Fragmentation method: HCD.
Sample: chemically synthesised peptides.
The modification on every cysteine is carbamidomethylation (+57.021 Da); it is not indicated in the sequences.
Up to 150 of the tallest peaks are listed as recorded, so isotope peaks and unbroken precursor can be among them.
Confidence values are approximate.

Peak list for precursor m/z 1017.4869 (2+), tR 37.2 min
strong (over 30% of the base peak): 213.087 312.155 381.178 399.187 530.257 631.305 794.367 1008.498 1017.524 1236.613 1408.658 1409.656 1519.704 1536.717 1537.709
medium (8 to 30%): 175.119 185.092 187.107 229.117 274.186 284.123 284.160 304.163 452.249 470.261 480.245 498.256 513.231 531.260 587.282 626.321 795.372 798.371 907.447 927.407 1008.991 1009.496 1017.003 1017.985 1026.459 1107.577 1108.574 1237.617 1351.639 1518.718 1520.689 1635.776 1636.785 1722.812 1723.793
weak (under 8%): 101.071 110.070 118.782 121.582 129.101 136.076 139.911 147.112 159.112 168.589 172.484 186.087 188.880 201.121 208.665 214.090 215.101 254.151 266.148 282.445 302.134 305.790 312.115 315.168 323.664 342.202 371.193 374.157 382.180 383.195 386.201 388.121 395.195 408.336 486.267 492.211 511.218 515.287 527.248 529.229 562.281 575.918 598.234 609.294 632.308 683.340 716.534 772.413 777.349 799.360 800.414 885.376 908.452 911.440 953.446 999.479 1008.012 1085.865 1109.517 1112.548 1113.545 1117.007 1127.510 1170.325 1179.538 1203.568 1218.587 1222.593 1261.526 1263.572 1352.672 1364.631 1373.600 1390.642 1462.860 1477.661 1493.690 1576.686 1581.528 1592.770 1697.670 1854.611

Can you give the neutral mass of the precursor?
In daltons, 2032.959, from (m/z − 1.00728) × 2.

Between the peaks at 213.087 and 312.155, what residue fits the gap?
The peaks are 99.068 apart, matching valine (V) with residue mass 99.068.

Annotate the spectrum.
y1 = 175.119 | y2 = 304.163 | y4 = 530.257 | y5 = 631.305 | y6 = 794.367 | y7 = 907.447 | y8 = 1008.498 | y9 = 1107.577 | y10 = 1236.613 | y11 = 1351.639 | y12 = 1408.658 | y13 = 1536.717 | y14 = 1635.776 | y15 = 1722.812 | y16²⁺ = 911.440 | b2 = 213.087 | b3 = 312.155 | b4 = 399.187 | b5 = 498.256 | b6 = 626.321 | b7 = 683.340 | b8 = 798.371 | b9 = 927.407 | b11 = 1127.510 | y4-NH3 = 513.231 | y6-NH3 = 777.349 | y10-H2O = 1218.587 | y12-H2O = 1390.642 | y13-H2O = 1518.718 | y13-NH3 = 1519.704 | b4-H2O = 381.178 | b5-H2O = 480.245 | b6-NH3 = 609.294 | b11-H2O = 1109.517 | b12-H2O = 1222.593 | a2 = 185.092 | a3 = 284.160 | a4 = 371.193 | a5 = 470.261 | int(VS-CO) = 159.112 | int(QG) = 186.087 | int(VS) = 187.107 | int(VT) = 201.121 | int(DV) = 215.101 | int(EV) = 229.117 | int(DVS-H2O) = 284.123 | int(DVS) = 302.134 | int(SVQ) = 315.168 | Imm-Q = 101.071 | Imm-Y = 136.076 | b2 M+1 = 214.090 | b4-H2O M+1 = 382.180 | y4 M+1 = 531.260 | y5 M+1 = 632.308 | y6 M+1 = 795.372 | y7 M+1 = 908.452 | y8 M+1 = 1009.496 | y9 M+1 = 1108.574 | y10 M+1 = 1237.617 | y12 M+1 = 1409.656 | y13 M+1 = 1537.709 | y14 M+1 = 1636.785

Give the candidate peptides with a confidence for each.
PDVSVQGDEVTLYTPEER, probability 99%